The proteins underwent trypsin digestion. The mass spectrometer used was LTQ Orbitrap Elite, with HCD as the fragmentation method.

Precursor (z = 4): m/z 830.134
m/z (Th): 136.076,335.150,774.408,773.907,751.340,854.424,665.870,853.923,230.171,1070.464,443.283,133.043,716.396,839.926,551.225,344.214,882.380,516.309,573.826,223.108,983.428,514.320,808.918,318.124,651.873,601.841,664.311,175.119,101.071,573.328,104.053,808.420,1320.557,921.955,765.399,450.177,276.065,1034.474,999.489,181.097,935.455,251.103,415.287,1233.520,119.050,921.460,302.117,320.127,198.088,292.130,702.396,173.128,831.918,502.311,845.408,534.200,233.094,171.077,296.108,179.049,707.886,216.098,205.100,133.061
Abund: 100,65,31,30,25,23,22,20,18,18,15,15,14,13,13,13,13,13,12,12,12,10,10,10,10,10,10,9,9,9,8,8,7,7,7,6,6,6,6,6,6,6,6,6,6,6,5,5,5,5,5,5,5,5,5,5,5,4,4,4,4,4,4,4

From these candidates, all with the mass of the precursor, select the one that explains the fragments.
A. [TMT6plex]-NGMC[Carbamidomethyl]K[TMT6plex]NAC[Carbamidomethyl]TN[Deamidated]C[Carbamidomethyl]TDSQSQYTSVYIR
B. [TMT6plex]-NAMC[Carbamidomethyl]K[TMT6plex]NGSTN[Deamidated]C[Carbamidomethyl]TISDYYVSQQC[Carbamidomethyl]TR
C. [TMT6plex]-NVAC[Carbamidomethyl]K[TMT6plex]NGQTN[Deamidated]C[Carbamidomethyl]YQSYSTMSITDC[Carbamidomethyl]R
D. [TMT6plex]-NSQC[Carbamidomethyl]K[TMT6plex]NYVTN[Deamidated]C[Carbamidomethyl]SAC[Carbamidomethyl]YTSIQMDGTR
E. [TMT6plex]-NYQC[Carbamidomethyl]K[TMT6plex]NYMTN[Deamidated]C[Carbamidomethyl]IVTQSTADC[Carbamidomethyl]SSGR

(C)
Matched b and y ions: 2 for A, 2 for B, 23 for C, 2 for D and 2 for E.

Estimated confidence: very strong, 98%
Annotation:
175.12	y1+
335.15	y2+
450.18	y3+
551.23	y4+
664.31	y5+
751.34	y6+
882.38	y7+
983.43	y8+
1070.46	y9+
1233.52	y10+
1320.56	y11+
344.21	b1+
443.28	b2+
514.32	b3+
516.31	b5++
573.33	b6++
601.84	b7++
665.87	b8++
716.40	b9++
773.91	b10++
853.92	b11++
935.46	b12++
999.49	b13++
318.12	y2-NH3+
534.20	y4-NH3+
707.89	b9-NH3++
765.40	b10-NH3++
845.41	b11-NH3++
415.29	a2+
198.09	int(QS-H2O)
205.10	int(TM-CO)
216.10	int(QS)
223.11	int(SY-CO)
233.09	int(TM)
251.10	int(SY)
276.07	int(N[Deamidated]C[Carbamidomethyl])
292.13	int(YQ)
302.12	int(STM-H2O)
320.13	int(STM)
101.07	immonium Q
104.05	immonium M
133.04	immonium C(cam)
136.08	immonium Y
230.17	cleaved tag
573.83	b6++ isotope
774.41	b10++ isotope
854.42	b11++ isotope